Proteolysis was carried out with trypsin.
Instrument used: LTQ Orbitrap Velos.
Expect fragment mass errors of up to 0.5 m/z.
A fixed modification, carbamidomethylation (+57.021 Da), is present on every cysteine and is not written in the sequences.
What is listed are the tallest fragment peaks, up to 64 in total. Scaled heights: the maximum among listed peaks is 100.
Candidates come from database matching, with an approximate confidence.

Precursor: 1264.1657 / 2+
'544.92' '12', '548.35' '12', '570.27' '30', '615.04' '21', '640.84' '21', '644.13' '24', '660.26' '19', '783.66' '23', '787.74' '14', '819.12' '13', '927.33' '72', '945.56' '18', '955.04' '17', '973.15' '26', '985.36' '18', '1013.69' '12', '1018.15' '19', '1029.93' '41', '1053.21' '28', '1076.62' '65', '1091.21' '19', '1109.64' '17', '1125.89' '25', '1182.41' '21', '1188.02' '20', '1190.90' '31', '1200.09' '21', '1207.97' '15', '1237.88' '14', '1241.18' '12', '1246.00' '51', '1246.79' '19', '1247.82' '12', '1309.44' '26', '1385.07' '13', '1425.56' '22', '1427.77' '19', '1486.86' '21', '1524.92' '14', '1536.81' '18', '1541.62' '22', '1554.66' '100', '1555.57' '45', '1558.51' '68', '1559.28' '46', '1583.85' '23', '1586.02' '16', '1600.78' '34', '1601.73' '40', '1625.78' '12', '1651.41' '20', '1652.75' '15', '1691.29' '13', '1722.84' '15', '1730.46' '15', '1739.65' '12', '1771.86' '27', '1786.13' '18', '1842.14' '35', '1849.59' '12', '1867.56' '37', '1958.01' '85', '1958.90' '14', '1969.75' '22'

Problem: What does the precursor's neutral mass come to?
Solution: Neutral mass: 2526.317 Da; formula: (m/z − 1.00728) × 2.

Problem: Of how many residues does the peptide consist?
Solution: Peptide length = 21 residues.

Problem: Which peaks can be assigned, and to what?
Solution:
y4	570.27
y7 +LED	927.33
y12	1554.66
y15 +PTD	1867.56
y18++ +GNL	1076.62
y19++ +V	1125.89
b6	660.26
b9 +PTD	973.15
b14	1600.78
b17 +LED	1958.01
b19++ +LF	1109.64
b20++ +Y	1190.90
y13-NH3	1652.75
y12 M+1	1555.57
b14 M+1	1601.73
b17 M+1	1958.90

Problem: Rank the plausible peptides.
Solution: IYVGNLPTDVREKDLEDLFYK - near certain, 99%

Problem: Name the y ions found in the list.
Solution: y4, y7, y12, y15, y18 and y19.